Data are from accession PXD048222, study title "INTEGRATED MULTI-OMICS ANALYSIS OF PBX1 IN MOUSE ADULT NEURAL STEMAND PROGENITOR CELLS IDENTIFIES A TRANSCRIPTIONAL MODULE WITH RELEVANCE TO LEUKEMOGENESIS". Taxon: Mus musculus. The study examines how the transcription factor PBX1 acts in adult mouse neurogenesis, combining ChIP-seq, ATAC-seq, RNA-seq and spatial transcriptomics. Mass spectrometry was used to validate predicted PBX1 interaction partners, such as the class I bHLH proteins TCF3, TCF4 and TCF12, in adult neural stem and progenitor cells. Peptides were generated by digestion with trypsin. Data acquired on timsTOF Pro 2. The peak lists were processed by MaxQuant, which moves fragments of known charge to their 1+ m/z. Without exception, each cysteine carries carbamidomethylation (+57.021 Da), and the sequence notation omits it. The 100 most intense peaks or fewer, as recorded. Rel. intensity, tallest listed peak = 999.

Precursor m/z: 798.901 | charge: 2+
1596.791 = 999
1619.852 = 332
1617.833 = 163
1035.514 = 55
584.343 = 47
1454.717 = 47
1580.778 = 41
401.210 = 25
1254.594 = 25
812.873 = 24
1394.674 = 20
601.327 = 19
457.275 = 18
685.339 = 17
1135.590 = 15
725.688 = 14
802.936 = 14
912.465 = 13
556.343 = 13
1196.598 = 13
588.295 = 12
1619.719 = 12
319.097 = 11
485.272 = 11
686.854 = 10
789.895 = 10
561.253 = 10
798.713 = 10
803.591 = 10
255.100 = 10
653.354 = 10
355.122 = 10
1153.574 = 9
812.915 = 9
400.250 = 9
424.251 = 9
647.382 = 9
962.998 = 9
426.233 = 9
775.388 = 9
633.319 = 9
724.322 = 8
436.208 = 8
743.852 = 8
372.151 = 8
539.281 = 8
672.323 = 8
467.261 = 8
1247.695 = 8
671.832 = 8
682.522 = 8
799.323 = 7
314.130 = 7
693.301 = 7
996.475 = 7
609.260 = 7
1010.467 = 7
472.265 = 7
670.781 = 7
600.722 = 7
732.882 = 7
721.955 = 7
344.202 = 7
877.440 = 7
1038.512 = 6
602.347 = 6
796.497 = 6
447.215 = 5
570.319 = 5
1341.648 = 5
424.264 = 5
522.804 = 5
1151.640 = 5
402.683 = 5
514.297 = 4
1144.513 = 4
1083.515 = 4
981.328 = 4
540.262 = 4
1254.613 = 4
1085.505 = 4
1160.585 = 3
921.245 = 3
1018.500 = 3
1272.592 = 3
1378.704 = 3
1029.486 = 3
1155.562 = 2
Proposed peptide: AALSVQDSSHSLPER [strong]
Elemental formula: C66H109N21O25; Share of listed intensity explained: 51%; Bond coverage: 8 of 14; From protein: Ubiquitin carboxyl-terminal hydrolase 42 (Usp42, B2RQC2); Protein positions: 1144-1158; Species: Mus musculus; Measured neutral mass: 1595.787 Da; Stretches of unproven order: V5-Q6, S8-H10, P13-R15
Assignments: 401.210 -> y3, 514.297 -> y4, 601.327 -> y5, 912.465 -> y8, 1254.594 -> y11, 1341.648 -> y12, 1454.717 -> y13, 570.319 -> b6, 685.339 -> b7, 996.475 -> b10, 1083.515 -> b11, 1196.598 -> b12, 1010.467 -> y9-17, 424.251 -> b5-18, 789.895 -> parent-18^2, 1596.791 -> parent